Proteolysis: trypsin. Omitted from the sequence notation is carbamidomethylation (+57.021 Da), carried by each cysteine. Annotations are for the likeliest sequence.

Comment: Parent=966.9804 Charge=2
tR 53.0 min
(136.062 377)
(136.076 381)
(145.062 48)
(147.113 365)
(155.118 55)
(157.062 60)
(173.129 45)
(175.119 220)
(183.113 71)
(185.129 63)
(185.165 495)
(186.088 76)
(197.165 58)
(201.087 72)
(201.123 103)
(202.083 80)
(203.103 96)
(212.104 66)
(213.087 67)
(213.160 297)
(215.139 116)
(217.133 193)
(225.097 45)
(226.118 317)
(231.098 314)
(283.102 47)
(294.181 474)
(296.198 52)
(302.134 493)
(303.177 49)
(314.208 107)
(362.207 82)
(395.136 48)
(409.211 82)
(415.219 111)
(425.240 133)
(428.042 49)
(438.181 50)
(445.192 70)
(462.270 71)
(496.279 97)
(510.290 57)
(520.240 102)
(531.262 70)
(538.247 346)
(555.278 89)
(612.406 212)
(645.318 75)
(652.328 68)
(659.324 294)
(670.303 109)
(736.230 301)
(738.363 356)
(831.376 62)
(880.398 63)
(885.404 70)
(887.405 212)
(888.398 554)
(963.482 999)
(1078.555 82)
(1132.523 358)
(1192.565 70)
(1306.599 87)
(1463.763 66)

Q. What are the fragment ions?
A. y8 (963.482); a2 (185.165); int(TEA) (302.134); y2 (294.181); y1 (147.113); y6 (738.363); y4 (538.247); b2 (213.160); b4-H2O (425.240); int(TEAL) (415.219); int(PQSIED) (670.303); b3 (314.208); y4-H2O (520.240); b5-H2O (496.279); int(PQSIE) (555.278); y11 (1306.599); y3 (409.211); int(SIED) (445.192); b3-H2O (296.198)

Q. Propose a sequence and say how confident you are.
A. LVTEALDNNPQSIEDFK
Assignment confidence: 99%

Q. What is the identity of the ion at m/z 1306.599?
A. m/z 1306.599 is assigned as y11, that is, the last 11 residues (DNNPQSIEDFK), charge 1+.

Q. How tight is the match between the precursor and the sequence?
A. The computed m/z is 966.9811; the error is therefore -0.7 ppm.